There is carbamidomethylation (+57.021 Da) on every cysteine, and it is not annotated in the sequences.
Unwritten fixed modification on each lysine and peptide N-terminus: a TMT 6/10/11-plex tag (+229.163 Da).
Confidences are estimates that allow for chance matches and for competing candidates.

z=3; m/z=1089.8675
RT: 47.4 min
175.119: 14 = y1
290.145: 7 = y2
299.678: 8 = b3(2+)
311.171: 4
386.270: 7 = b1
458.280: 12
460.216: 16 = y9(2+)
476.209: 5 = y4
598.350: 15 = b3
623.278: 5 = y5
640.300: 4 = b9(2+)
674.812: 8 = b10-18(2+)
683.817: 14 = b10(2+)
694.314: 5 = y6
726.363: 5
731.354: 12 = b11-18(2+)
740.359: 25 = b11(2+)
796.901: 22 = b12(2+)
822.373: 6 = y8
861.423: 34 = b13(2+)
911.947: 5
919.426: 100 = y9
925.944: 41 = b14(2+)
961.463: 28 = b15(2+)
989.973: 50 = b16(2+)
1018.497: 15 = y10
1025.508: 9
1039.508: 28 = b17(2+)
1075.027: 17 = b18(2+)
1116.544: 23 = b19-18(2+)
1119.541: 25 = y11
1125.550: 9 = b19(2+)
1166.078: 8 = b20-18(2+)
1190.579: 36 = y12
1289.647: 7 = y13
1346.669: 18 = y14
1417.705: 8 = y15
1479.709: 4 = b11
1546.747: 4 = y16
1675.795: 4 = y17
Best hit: RPDSTTMCTSLLEEAGVATVPGAAFGEDR 99%
Formula: C134[13C]4H224N37[15N]O49S2
Precursor mass error: +1.7 ppm
Taxon: Oceanidesulfovibrio marinus
Precursor neutral mass: 3266.581 Da
Order not shown by the fragments: P2-D3, S4-T9, G22-A23, G26-E27

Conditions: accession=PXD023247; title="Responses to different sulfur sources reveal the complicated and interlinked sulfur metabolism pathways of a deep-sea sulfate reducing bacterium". The origin of the sample is Oceanidesulfovibrio marinus. Conditions of this sample: run type: fraction series; strain: CS1; material: cells. Protein digestion was performed with trypsin. The instrument was Q Exactive Plus, and the fragmentation method was HCD.